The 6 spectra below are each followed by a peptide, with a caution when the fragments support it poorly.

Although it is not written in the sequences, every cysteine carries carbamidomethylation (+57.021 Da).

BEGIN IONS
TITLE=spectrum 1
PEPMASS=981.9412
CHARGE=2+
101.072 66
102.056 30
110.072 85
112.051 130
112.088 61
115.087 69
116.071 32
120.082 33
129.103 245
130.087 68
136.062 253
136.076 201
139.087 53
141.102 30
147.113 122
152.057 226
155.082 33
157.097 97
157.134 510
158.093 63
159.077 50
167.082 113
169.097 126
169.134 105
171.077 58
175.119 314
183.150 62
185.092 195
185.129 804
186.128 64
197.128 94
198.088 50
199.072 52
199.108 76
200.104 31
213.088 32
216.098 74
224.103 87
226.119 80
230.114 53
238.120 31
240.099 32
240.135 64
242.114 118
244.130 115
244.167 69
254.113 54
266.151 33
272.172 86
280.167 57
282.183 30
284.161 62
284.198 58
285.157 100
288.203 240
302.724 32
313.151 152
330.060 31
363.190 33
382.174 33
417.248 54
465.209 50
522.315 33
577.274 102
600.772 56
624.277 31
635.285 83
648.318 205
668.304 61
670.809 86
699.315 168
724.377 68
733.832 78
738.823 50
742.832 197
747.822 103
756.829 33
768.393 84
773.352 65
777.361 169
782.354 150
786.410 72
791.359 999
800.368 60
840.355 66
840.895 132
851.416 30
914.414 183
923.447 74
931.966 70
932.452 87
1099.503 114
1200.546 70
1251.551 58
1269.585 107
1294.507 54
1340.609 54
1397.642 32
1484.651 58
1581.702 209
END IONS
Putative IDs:
  AIVPSGAS(ph)TGQHEACELR 0.99
Peak assignments:
- imm(Q), 101.072
- imm(E), 102.056
- imm(H), 110.072
- imm(R-NH3), 112.088
- internal PS-CO, 157.097
- a2, 157.134
- y1-NH3, 158.093
- internal TG, 159.077
- internal PS-H2O, 167.082
- internal VP-CO, 169.134
- y1, 175.119
- internal PS, 185.092
- b2, 185.129
- internal VP, 197.128
- internal SGA-H2O, 198.088
- internal SGA, 216.098
- internal PSG-H2O, 224.103
- internal PSG, 242.114
- internal VPS-H2O, 266.151
- internal VPS, 284.161
- b3, 284.198
- y2, 288.203
- internal PSGA, 313.151
- y3, 417.248
- y4, 577.274
- y10 2+, 600.772
- y11-H3PO4 2+, 635.285
- y5, 648.318
- y12-H3PO4 2+, 670.809
- y13-H3PO4 2+, 699.315
- y14-H3PO4 2+, 742.832
- y6, 777.361
- y15-H3PO4 2+, 791.359
- y15 2+, 840.355
- y16-H3PO4 2+, 840.895
- y7, 914.414
- y9, 1099.503
- y10, 1200.546
- y11-H3PO4, 1269.585
- y12-H3PO4, 1340.609
- y13-H3PO4, 1397.642
- y14-H3PO4, 1484.651
- y15-H3PO4, 1581.702

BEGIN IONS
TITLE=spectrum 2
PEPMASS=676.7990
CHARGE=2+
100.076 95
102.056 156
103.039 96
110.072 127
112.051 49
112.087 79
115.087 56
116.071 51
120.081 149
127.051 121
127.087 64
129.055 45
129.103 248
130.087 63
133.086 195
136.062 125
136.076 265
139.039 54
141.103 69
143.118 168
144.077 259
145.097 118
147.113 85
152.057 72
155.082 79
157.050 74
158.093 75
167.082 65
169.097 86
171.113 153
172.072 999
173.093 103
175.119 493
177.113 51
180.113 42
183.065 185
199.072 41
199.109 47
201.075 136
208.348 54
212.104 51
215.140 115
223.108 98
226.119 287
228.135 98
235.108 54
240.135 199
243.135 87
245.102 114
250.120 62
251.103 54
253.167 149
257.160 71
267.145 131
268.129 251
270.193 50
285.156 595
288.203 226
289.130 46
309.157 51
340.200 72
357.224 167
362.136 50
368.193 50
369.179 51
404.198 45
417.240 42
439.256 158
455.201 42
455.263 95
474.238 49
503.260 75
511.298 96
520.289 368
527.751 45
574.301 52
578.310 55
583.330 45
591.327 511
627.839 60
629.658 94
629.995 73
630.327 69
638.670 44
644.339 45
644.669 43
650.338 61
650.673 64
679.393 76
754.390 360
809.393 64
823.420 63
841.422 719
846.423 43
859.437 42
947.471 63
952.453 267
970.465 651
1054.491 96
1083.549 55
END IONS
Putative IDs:
  NGLESYAYS(ph)LR 0.99
Peak assignments:
- imm(E), 102.056
- imm(R-NH3), 112.087
- imm(Y), 136.076
- internal GL-CO, 143.118
- a2, 144.077
- y1-NH3, 158.093
- internal GL, 171.113
- b2, 172.072
- y1, 175.119
- internal LE-CO, 215.140
- internal SY-CO, 223.108
- internal YA, 235.108
- internal LE, 243.135
- internal SY, 251.103
- a3, 257.160
- b3-H2O, 267.145
- b3-NH3, 268.129
- y2-H2O, 270.193
- b3, 285.156
- y2, 288.203
- y3-H3PO4, 357.224
- y3, 455.201
- y4-H3PO4, 520.289
- y5-H3PO4, 591.327
- y6-H3PO4, 754.390
- y7-H3PO4, 841.422
- y8-H3PO4, 970.465
- y9-H3PO4, 1083.549

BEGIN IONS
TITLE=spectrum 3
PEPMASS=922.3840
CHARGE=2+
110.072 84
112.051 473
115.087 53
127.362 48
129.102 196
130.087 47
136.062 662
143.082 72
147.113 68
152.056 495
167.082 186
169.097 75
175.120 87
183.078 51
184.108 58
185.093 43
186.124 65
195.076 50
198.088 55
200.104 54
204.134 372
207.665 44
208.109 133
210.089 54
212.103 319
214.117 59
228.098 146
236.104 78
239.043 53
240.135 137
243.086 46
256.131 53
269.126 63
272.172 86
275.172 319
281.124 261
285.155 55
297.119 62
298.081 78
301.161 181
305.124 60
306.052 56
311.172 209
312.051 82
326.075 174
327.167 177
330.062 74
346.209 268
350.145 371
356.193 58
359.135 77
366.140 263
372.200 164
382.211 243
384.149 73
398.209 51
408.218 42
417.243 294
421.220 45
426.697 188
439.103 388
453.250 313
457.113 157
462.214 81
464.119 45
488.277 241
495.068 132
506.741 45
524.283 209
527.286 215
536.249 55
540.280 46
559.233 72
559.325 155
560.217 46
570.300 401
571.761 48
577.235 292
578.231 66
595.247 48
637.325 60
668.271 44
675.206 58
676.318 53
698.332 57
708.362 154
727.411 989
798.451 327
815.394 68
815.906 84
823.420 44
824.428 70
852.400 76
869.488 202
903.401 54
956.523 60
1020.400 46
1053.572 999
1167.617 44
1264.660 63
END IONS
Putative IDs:
  S(ph)ASSS(ph)PNPSAAPAAAAAAGK 0.45
  SAS(ph)SS(ph)PNPSAAPAAAAAAGK 0.25
  S(ph)ASS(ph)SPNPSAAPAAAAAAGK 0.15
  SAS(ph)S(ph)SPNPSAAPAAAAAAGK 0.05
The fragments leave the site open.
Peak assignments under the best match:
- y1-H2O, 129.102
- y1-NH3, 130.087
- y1, 147.113
- y2-H2O, 186.124
- internal AAG, 200.104
- y2, 204.134
- internal AAA, 214.117
- b3-H3PO4, 228.098
- b2, 239.043
- internal AAP, 240.135
- internal PSA, 256.131
- y3, 275.172
- internal AAAA, 285.155
- a3, 298.081
- internal AAPA, 311.172
- b3, 326.075
- internal PSAA, 327.167
- y4, 346.209
- internal PAAAA, 382.211
- y5, 417.243
- internal PAAAAA, 453.250
- y6, 488.277
- y13 2+, 527.286
- y7, 559.325
- y9, 727.411
- y10, 798.451
- y11, 869.488
- y12, 956.523
- y13, 1053.572
- y14, 1167.617
- y15, 1264.660

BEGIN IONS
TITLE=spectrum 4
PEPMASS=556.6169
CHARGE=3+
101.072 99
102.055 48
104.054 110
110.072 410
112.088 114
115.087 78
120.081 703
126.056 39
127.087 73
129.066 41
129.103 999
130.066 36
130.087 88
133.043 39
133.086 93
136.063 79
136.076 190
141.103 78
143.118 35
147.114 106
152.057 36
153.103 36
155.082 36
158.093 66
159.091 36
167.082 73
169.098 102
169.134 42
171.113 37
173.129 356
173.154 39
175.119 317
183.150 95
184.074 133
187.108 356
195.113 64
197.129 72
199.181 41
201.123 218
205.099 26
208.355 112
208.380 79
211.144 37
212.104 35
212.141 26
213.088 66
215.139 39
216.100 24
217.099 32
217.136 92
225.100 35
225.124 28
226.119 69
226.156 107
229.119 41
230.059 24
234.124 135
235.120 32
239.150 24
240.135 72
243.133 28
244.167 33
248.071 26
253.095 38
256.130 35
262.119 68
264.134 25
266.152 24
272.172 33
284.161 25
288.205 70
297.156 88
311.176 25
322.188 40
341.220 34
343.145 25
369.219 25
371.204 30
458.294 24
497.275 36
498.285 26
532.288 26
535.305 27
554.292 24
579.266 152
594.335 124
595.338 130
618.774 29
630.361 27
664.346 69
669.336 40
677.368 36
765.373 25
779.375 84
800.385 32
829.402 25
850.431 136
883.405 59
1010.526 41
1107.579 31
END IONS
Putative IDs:
  TVCSLPPIINSDHSK 0.90
Peak assignments:
- imm(H), 110.072
- y1-H2O, 129.103
- y1-NH3, 130.087
- imm(C(cam)), 133.043
- y1, 147.114
- a2, 173.129
- b2, 201.123
- b3-H2O, 343.145
- y3, 371.204
- y10 2+, 554.292
- y7, 800.385
- y9, 1010.526
- y10, 1107.579

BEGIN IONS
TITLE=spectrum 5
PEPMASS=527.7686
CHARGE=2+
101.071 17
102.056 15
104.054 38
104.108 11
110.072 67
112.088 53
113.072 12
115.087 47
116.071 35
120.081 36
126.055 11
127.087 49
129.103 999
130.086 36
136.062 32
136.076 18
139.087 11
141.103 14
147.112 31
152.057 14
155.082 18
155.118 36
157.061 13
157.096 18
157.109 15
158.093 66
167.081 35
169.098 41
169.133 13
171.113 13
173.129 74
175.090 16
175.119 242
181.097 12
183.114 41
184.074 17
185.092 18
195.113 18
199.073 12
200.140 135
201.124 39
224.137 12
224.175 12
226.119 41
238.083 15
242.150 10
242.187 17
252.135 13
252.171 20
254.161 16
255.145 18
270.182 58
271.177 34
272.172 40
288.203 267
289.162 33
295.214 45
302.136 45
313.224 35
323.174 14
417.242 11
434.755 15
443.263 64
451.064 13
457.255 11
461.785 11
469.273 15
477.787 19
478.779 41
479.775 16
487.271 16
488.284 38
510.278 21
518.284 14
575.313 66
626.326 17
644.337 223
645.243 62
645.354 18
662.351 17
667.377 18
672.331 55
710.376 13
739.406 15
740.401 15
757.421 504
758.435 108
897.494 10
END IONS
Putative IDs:
  AKLS(ph)SAELR 0.98
Peak assignments:
- imm(E), 102.056
- imm(R-NH3), 112.088
- y1-H2O, 157.109
- y1-NH3, 158.093
- y1, 175.119
- b2-NH3, 183.114
- b2, 200.140
- y2-NH3, 271.177
- y2, 288.203
- b3-H2O, 295.214
- b3, 313.224
- y3, 417.242
- y8-H3PO4 2+, 443.263
- b5-H3PO4, 469.273
- precursor-H3PO4 2+, 478.779
- y4, 488.284
- y5, 575.313
- y6-H3PO4, 644.337
- y7-H3PO4, 757.421

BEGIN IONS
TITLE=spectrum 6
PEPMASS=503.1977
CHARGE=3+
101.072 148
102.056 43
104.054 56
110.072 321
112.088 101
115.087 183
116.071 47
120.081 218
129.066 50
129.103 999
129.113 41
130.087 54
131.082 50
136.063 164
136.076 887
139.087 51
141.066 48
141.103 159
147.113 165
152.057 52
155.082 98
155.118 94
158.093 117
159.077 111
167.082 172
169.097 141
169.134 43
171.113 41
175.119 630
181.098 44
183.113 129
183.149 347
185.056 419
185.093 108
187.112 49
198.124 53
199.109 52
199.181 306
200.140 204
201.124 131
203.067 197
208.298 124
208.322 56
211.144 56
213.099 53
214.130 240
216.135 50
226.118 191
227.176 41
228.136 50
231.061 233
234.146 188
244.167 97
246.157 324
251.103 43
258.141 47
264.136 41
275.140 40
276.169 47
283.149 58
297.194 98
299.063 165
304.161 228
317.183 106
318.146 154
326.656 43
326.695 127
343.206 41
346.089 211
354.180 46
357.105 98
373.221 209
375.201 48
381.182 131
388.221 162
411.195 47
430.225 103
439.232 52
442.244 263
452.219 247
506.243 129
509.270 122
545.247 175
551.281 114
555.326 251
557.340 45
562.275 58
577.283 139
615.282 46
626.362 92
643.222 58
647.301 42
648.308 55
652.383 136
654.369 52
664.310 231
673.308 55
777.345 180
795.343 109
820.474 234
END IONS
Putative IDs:
  KYFDS(ph)GDYAM(ox)SK 0.95
Peak assignments:
- imm(M), 104.054
- imm(F), 120.081
- y1-H2O, 129.103
- y1-NH3, 130.087
- imm(Y), 136.076
- y1, 147.113
- y2-H2O, 216.135
- y2, 234.146
- b2-NH3, 275.140
- y3-CH4SO, 317.183
- y3, 381.182
- y4-CH4SO, 388.221
- b3, 439.232
- y4, 452.219
- y5-CH4SO, 551.281
- y5, 615.282

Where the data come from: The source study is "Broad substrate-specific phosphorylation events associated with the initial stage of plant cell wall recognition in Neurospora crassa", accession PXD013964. Sample origin: Neurospora crassa. For digestion, trypsin was used. These spectra were measured on Q Exactive.